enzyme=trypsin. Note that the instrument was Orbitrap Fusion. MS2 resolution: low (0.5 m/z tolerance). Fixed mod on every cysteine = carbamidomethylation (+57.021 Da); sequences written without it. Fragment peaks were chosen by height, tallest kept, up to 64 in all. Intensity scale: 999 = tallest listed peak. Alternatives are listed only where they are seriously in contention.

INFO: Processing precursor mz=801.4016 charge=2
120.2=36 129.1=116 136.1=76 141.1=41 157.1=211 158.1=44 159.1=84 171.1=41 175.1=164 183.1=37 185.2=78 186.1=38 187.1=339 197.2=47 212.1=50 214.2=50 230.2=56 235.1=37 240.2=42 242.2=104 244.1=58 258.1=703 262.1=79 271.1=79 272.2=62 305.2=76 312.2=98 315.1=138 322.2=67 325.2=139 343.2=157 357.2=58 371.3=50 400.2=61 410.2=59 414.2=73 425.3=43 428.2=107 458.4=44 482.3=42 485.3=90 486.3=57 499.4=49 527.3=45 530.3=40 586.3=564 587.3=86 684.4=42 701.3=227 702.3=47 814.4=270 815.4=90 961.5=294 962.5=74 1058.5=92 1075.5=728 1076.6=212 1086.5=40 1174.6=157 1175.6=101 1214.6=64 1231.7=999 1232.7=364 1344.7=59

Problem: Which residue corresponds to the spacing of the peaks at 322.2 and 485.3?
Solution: The gap is 163.1, which matches tyrosine (Y), residue mass 163.1.

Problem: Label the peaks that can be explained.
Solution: 175.1 is y1 +R, 322.2 is y2 +F, 485.3 is y3 +Y, 586.3 is y4 +T, 701.3 is y5 +D, 814.4 is y6 +I, 961.5 is y7 +F, 1075.5 is y8 +N, 1174.6 is y9 +V, 1231.7 is y10 +G, 1344.7 is y11 +I, 187.1 is b2 +AD, 258.1 is b3 +A, 371.3 is b4 +I, 428.2 is b5 +G, 527.3 is b6 +V, 157.1 is y1-H2O, 305.2 is y2-NH3, 684.4 is y5-NH3, 1058.5 is y8-NH3, 1214.6 is y10-NH3, 240.2 is b3-H2O, 410.2 is b5-H2O, 159.1 is a2, 230.2 is a3, 343.2 is a4, 400.2 is a5, 499.4 is a6, 120.2 is imm(F), 136.1 is imm(Y), 587.3 is y4 M+1, 702.3 is y5 M+1, 815.4 is y6 M+1, 962.5 is y7 M+1, 1076.6 is y8 M+1, 1175.6 is y9 M+1, 1232.7 is y10 M+1

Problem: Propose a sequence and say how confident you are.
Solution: ADAIGVNFIDTYFR, 99%

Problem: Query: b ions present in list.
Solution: b2, b3, b4, b5 and b6.

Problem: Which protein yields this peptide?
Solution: Quinone oxidoreductase (MSMEG_3106, A0QWY3), residues 50 to 63 (shared; other genes: 1).

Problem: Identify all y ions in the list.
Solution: y1, y2, y3, y4, y5, y6, y7, y8, y9, y10 and y11.

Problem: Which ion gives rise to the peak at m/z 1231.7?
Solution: The peak at m/z 1231.7 is y10: the last 10 residues (GVNFIDTYFR), charge 1+.